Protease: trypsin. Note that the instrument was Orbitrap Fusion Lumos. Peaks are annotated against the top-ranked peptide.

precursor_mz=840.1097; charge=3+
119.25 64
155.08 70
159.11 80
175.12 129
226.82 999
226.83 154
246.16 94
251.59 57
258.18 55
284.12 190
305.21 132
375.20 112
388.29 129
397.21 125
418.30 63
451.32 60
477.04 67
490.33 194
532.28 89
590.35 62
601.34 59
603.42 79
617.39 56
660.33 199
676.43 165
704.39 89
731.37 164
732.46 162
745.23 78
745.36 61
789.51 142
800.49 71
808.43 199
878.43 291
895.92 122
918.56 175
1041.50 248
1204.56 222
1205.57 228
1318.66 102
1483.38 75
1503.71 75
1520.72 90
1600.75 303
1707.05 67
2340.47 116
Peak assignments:
| m/z | ion |
|---|---|
| 175.12 | y1 |
| 246.16 | y2 |
| 375.20 | y3 |
| 660.33 | y6 |
| 731.37 | y7 |
| 878.43 | y8 |
| 1041.50 | y9 |
| 1204.56 | y10 |
| 1503.71 | y13 |
| 1600.75 | y14 |
| 676.43 | b4 |
| 789.51 | b5 |
| 918.56 | b6 |
| 601.34 | b9^2 |
| 159.11 | a2 |
| 284.12 | EPG internal |
| 397.21 | LEPG internal |
| 603.42 | GK[TMTpro]L internal |
| 732.46 | GK[TMTpro]LE internal |
| 305.21 | tag ion |
| 1205.57 | y10 iso1 |
Call: SVGK[TMTpro]LEPGELYYFAGIDEAR (99%)
PTMs: a TMTpro tag on K4
Elemental formula: C109[13C]7H177N25[15N]2O35
Matched intensity: 51%
Neutral mass: 2517.307 Da